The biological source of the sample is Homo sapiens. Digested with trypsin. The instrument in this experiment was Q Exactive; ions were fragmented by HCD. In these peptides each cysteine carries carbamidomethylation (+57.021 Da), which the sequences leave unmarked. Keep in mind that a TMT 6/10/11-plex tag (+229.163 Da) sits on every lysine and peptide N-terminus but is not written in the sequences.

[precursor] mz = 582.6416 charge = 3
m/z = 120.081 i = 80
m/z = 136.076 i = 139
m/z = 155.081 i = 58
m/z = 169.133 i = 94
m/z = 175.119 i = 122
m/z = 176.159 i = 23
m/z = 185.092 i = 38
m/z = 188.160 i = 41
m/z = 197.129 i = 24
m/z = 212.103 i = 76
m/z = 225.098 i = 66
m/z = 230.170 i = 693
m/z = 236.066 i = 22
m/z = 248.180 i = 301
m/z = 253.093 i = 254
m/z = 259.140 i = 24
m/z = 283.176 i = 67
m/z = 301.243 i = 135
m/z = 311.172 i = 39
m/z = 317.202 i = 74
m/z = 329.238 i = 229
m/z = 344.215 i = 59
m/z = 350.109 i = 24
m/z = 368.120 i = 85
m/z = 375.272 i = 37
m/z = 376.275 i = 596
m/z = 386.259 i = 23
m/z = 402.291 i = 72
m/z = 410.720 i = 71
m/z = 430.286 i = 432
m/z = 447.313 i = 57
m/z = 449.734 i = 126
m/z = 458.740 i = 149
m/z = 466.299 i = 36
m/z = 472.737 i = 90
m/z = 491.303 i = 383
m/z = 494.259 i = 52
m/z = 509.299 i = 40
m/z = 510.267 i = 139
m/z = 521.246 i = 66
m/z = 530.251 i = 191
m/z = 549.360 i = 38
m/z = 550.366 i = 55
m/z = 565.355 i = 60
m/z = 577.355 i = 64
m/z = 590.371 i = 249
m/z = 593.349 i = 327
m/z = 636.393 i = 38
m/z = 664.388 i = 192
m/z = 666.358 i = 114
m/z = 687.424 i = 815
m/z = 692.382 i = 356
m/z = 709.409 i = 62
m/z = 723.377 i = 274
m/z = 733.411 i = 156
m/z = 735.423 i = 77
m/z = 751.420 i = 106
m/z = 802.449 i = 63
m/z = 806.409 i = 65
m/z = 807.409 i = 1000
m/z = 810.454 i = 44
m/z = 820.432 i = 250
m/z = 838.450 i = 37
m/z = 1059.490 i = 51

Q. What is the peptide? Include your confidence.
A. VTFDDHDPVDK
Posterior probability: 0.99
Competing matches: none

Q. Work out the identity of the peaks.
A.
807.409,b5
687.424,y4
230.170,intact tag
376.275,y1
430.286,b2
491.303,y2
692.382,b4
253.093,int DH
590.371,y3
329.238,b1
664.388,a4
530.251,b7²⁺
301.243,a1
169.133,int PV-CO
472.737,b6²⁺
368.120,int DDH
120.081,imm(F)
402.291,a2
225.098,int DH-CO
521.246,b7-H2O²⁺
577.355,b3
802.449,y5
344.215,y4²⁺
1059.490,b7
549.360,a3
197.129,int PV

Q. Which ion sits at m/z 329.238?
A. Ion: b1. m/z: 329.238. Corresponds to the first residue (V), charge 1+.